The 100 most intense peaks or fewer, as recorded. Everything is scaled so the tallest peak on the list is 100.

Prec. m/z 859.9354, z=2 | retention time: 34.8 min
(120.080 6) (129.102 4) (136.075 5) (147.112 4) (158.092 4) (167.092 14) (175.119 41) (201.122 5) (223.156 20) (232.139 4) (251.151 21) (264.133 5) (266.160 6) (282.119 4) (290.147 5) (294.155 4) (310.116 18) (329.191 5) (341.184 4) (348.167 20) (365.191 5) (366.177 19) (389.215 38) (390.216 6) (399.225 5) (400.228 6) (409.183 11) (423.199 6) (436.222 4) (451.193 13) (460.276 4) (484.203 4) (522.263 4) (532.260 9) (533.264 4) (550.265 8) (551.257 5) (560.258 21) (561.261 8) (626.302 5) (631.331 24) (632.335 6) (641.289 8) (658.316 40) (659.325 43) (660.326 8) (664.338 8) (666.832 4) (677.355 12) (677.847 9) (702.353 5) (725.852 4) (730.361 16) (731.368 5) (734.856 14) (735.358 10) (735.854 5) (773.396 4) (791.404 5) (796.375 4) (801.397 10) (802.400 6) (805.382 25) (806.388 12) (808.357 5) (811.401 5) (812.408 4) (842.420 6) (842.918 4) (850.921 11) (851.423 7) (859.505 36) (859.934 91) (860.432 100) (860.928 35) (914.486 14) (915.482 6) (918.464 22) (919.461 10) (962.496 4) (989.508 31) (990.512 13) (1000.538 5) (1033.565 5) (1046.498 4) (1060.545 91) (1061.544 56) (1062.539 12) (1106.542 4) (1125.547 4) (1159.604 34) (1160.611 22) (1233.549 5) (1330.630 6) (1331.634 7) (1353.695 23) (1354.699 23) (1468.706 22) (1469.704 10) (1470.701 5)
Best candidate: HLDH[+57.0215]VAALFPGDVDR
Confidence: 90%
Mods: carbamidomethylation on H4 | Formula: C76H115N23O23 | Theoretical neutral mass: 1717.8536 Da | Explained intensity: 83% | Cleavages seen: 12 of 14 | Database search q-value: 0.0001 | Precursor neutral mass: 1717.856 Da
Ion assignments:
ion	m/z
imm(F)	120.08
y1-NH3	158.09
y1	175.12
a2	223.16
b2	251.15
internal H[+57.0215]V-CO	266.16
internal DH[+57.0215]-CO	282.12
y2	290.15
internal H[+57.0215]V	294.16
internal DH[+57.0215]	310.12
b3-H2O	348.17
internal H[+57.0215]VA	365.19
b3	366.18
y3	389.22
y3 13C	390.22
internal DH[+57.0215]V	409.18
internal LDH[+57.0215]	423.20
internal PGDVD	484.20
y10-NH3^2+	522.26
a4	532.26
a4 13C	533.26
b4	560.26
b4 13C	561.26
a5	631.33
a5 13C	632.34
y6-NH3	641.29
y6	658.32
b5	659.33
b5 13C	660.33
y12^2+	677.36
y13-H2O^2+	725.85
b6	730.36
b6 13C	731.37
y13^2+	734.86
y13^2+ 13C	735.36
y13^2+ 13C2	735.85
y14^2+	791.40
b7	801.40
b7 13C	802.40
y7	805.38
y7 13C	806.39
parent-H2O^2+	850.92
parent-H2O^2+ 13C	851.42
parent^2+	859.93
parent^2+ 13C	860.43
parent^2+ 13C2	860.93
b8	914.49
b8 13C	915.48
y8	918.46
y8 13C	919.46
y9	989.51
y9 13C	990.51
y10	1060.55
y10 13C	1061.54
y10 13C2	1062.54
y11	1159.60
y11 13C	1160.61
y12	1353.70
y12 13C	1354.70
y13	1468.71
y13 13C	1469.70
y13 13C2	1470.70

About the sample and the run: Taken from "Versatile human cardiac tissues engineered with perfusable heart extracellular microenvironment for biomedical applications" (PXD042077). Species sampled: Sus scrofa domesticus. Experimental condition: material: decellularized heart extracellular matrix hydrogel. Proteolysis was carried out with trypsin. Acquired on Q Exactive HF with HCD.